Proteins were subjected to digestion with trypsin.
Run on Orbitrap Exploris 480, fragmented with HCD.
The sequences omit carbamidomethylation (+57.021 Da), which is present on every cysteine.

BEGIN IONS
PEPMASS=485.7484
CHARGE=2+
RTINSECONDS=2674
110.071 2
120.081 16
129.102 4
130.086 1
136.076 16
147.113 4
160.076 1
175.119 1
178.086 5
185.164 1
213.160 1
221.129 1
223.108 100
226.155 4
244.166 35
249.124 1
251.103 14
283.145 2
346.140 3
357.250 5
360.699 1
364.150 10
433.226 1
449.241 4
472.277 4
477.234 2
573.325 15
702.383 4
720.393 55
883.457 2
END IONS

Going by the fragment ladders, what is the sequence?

Charge 2+ and m/z 485.7484 put the neutral mass of the precursor at 969.482 Da.

The y ladder begins at 19.018 (water plus a proton) and is read from the C-terminus:
y1 147.113: +128.095 = K
y2 244.166: +97.053 = P
y3 357.250: +113.084 = L/I
y4 472.277: +115.027 = D
y5 573.325: +101.048 = T
y6 720.393: +147.068 = F
y7 883.457: +163.064 = Y
From the last y ion up to MH+: 87.03 = S

For the matched peptide, SYFTDLPK, the calculated mass is 969.481 Da. Note that the steps do not separate L from I.

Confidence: 99%
Explained peaks: imm(F) (120.081), y1-H2O (129.102), y1-NH3 (130.086), imm(Y) (136.076), y1 (147.113), internal-FT-CO (221.129), a2 (223.108), y2-H2O (226.155), y2 (244.166), internal-FT (249.124), b2 (251.103), internal-FTD-H2O (346.140), y3 (357.250), y6++ (360.699), internal-FTD (364.150), y7-H2O++ (433.226), y4 (472.277), p-NH3++ (477.234), y5 (573.325), y6-H2O (702.383), y6 (720.393), y7 (883.457)